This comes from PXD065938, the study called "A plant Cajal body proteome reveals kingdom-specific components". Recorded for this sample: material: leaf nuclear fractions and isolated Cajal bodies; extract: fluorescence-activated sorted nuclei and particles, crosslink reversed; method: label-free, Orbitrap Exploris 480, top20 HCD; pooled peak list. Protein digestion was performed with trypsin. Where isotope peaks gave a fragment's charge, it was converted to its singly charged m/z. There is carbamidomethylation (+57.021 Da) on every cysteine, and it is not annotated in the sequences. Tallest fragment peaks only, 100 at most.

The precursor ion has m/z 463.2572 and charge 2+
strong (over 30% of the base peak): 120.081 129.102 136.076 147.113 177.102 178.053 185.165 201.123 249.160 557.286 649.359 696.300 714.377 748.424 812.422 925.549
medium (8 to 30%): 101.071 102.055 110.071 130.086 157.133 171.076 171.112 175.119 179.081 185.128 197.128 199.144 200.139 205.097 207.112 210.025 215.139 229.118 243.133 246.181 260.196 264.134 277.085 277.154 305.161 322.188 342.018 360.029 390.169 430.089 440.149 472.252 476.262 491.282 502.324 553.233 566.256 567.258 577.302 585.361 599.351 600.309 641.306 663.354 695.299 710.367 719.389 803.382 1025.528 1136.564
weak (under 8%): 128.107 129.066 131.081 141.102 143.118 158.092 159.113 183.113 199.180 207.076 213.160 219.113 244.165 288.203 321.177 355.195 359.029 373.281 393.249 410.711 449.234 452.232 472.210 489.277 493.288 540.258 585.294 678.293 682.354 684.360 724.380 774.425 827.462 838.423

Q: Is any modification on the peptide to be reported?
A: Affirmative: oxidation on M3.

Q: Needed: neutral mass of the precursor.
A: The expression (m/z − 1.00728) × 2 evaluates to 924.500 Da.

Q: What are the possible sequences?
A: LYM(+15.99)ELLK
How sure: 0.99

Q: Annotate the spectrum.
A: [(102.055, "immonium E"), (129.102, "y1-H2O"), (130.086, "y1-NH3"), (136.076, "immonium Y"), (147.113, "y1"), (249.160, "a2"), (260.196, "y2"), (277.154, "b2"), (373.281, "y3"), (390.169, "int. M(+15.99)EL"), (440.149, "int. YM(+15.99)E"), (502.324, "y4"), (553.233, "b4"), (585.361, "y5-CH4SO"), (649.359, "y5"), (748.424, "y6-CH4SO"), (812.422, "y6")]

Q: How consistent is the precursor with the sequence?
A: Theoretical m/z = 463.2568, thus error = +0.9 ppm.

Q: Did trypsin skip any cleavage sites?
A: None.